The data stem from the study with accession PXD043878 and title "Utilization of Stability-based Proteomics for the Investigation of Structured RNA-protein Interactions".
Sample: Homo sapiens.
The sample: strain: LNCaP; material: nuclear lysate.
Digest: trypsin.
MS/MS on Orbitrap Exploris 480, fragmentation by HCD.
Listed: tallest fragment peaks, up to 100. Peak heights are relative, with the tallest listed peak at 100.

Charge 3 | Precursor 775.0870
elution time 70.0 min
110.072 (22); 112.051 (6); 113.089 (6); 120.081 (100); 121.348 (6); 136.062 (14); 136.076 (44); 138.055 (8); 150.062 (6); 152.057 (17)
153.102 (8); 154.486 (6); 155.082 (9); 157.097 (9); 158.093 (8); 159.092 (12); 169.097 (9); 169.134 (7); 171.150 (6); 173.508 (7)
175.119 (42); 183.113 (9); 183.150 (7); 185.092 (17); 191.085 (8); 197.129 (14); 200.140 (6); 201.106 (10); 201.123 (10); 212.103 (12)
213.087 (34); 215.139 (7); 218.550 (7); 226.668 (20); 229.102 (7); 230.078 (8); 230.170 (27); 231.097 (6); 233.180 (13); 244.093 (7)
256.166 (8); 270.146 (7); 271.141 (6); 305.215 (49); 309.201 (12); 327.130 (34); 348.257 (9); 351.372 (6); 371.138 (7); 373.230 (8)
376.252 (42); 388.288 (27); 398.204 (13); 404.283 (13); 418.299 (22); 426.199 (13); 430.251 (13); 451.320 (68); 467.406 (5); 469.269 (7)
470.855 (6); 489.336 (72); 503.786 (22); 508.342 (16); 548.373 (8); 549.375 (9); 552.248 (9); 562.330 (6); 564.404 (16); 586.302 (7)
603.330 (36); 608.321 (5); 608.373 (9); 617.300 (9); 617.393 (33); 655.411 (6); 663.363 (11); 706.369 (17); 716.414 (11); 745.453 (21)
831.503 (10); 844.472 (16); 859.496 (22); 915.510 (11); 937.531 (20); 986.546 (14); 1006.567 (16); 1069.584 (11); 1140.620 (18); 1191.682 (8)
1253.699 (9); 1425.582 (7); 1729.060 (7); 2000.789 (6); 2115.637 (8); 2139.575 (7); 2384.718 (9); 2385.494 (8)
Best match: [+304.2071]-ALQQNFLAM[+15.9949]AAQLPMSIR
Assignment confidence: 0.99
Modifications: a TMTpro tag on the N-terminus and oxidation on M9; Formula: C96[13C]7H172N26[15N]2O28S2; Calculated mass: 2322.2513 Da; Precursor mass error: -5.2 ppm; Share of listed intensity explained: 38%; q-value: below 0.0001; Protein match: AT-rich interactive domain-containing protein 3A (ARID3A, Q99856); Taxon: Homo sapiens; Observed mass: 2322.239 Da
Assigned peaks: y1 = 175.119, y5 = 603.330, y6 = 716.414, y7 = 844.472, y8 = 915.510, y9 = 986.546, b1 = 376.252, b2 = 489.336, b3 = 617.393, b4 = 745.453, b5 = 859.496, b6 = 1006.567, y1-NH3 = 158.093, y5-NH3 = 586.302, y10-CH4SO = 1069.584, y11-CH4SO = 1140.620, y12-CH4SO = 1253.699, a1 = 348.257, a5 = 831.503, AAQ internal = 271.141, imm. F = 120.081, tag ion = 305.215